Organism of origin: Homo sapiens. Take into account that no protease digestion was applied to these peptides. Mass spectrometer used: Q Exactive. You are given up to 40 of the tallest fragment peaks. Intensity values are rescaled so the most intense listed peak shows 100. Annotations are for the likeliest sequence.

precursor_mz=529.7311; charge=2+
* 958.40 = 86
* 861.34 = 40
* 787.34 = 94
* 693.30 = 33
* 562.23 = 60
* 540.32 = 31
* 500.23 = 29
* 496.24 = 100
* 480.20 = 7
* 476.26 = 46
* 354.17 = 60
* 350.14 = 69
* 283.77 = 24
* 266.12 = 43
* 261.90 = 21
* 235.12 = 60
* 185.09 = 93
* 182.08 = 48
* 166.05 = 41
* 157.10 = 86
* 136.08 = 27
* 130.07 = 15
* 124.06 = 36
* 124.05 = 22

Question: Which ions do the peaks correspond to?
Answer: y6 = 787.34, b2 = 185.09, a2 = 157.10, y4 = 562.23, y1 = 182.08, imm(Y) = 136.08, b5-NH3 = 480.20

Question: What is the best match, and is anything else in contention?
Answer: SPSPQHQDY
Chance of being right: 98%

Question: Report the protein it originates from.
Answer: Centrosome-associated protein ALMS1 (ALMS1, Q8TCU4), residues 2905 to 2913.

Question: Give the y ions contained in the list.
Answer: y1, y4 and y6.

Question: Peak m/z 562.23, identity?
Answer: m/z 562.23: y4, the last 4 residues (HQDY), charge 1+.